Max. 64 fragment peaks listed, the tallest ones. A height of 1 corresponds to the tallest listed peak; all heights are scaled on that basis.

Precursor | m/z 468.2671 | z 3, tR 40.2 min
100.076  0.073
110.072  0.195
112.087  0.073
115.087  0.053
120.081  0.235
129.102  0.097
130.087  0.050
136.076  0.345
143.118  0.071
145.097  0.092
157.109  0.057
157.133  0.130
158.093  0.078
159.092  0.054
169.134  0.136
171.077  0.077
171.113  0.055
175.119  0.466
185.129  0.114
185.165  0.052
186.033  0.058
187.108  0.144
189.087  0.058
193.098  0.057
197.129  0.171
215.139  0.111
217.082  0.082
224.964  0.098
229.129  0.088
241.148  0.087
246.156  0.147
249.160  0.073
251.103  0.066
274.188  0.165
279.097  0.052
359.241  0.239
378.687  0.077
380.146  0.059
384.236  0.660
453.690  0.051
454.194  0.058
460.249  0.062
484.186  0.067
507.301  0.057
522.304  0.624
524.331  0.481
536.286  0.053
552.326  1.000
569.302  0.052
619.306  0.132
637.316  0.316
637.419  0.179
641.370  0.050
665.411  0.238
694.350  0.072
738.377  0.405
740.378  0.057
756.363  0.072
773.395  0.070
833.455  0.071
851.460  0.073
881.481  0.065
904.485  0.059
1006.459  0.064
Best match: RVAGPALTDYIAR - almost certain, 99%
PTMs: none
Mass error: +4.7 ppm
Share of listed intensity explained: 68%
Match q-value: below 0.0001
Residues the ladder does not order: R1-G4, T8-D9
Annotated peaks: 112.087 imm(R-NH3); 136.076 imm(Y); 143.118 VA-CO internal; 157.109 y1-H2O; 157.133 AL-CO internal; 158.093 y1-NH3; 171.113 VA internal; 175.119 y1; 185.129 AL internal; 189.087 TD-CO internal; 197.129 LT-H2O internal; 215.139 LT internal; 217.082 TD internal; 229.129 y2-NH3; 241.148 b5 2+; 246.156 y2; 251.103 DY-CO internal; 279.097 DY internal; 359.241 y3; 380.146 TDY internal; 384.236 b4; 522.304 y4; 524.331 a6; 552.326 b6; 637.419 a7; 665.411 b7; 738.377 y6; 833.455 y7-H2O; 851.460 y7; 881.481 b9; 904.485 y8-H2O

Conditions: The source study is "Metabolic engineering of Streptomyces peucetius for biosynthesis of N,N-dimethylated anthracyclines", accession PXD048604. Organism: Streptomyces peucetius subsp. caesius. The digest was prepared with trypsin. The instrument was Q Exactive HF, and the fragmentation method was HCD.